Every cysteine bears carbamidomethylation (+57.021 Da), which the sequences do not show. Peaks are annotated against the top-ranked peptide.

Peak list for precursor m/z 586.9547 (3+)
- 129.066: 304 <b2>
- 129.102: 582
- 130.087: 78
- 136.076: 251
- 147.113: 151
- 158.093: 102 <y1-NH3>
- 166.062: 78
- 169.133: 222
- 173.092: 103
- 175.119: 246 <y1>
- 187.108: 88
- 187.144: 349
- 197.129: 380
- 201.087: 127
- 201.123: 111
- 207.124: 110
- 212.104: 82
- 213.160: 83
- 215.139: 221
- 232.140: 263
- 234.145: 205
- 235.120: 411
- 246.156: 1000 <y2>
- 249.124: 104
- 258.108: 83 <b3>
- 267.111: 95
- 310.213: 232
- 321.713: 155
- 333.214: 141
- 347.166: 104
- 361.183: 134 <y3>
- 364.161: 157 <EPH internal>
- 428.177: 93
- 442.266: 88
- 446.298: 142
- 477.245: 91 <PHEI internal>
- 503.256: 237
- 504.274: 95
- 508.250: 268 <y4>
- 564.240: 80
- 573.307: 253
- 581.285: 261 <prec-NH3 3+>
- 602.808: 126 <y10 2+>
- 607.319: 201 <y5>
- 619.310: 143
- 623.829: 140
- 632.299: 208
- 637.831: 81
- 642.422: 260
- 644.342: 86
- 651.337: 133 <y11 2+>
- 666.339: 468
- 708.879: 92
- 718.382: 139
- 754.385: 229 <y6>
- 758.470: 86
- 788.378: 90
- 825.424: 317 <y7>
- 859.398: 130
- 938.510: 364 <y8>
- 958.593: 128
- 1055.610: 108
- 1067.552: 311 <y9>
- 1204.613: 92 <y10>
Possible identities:
1. GAEAEPHEIAFVFDAR | 0.99
Mods: none; Calculated monoisotopic mass: 1757.8373 Da; Matched intensity: 36%; Cleavages seen: 13 of 15; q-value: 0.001; From protein: Galectin (DPMN_087445, A0A9D4KU84); Protein's organism: Dreissena polymorpha; Precursor neutral mass: 1757.842 Da; Peptide ends: one end was not made by the enzyme; Order not shown by the fragments: G1-A2, A4-E5

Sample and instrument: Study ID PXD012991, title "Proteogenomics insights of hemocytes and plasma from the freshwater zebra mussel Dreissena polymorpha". The sample was prepared from Dreissena polymorpha. Proteins were subjected to digestion with trypsin. Recorded on Q Exactive.